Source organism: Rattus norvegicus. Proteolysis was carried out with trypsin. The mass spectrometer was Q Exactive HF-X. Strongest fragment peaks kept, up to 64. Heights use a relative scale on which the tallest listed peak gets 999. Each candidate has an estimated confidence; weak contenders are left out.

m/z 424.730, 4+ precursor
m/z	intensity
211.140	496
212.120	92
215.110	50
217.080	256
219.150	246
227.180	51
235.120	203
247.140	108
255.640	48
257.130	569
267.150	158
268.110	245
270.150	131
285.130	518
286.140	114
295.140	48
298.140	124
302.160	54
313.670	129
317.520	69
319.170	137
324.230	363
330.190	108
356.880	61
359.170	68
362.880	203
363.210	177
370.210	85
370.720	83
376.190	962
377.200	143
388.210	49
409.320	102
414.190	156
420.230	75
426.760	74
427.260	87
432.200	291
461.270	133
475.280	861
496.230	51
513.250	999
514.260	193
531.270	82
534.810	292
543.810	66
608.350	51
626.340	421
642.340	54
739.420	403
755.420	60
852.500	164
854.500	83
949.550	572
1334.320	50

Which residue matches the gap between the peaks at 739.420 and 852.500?
The gap comes to 113.080. The residue that fits is leucine or isoleucine (L/I), residue mass 113.084.

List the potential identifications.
{"DTVFFHPLLIHGSGR": "99%"}

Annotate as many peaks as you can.
215.110 [y2-NH3], 217.080 [b2], 235.120 [int. HP], 247.140 [y7 3+], 257.130 [y5 2+], 267.150 [int. FF-CO], 295.140 [int. FF], 298.140 [b3-H2O], 313.670 [y6 2+], 319.170 [y3], 359.170 [y4-NH3], 362.880 [y10 3+], 370.210 [y7 2+], 376.190 [y4], 420.230 [prec-H2O 4+], 426.760 [y8 2+], 432.200 [int. FFH], 475.280 [y9 2+], 496.230 [y5-NH3], 513.250 [y5], 531.270 [int. VFFH], 534.810 [y10-H2O 2+], 543.810 [y10 2+], 608.350 [y11-H2O 2+], 626.340 [y6], 739.420 [y7], 852.500 [y8], 949.550 [y9]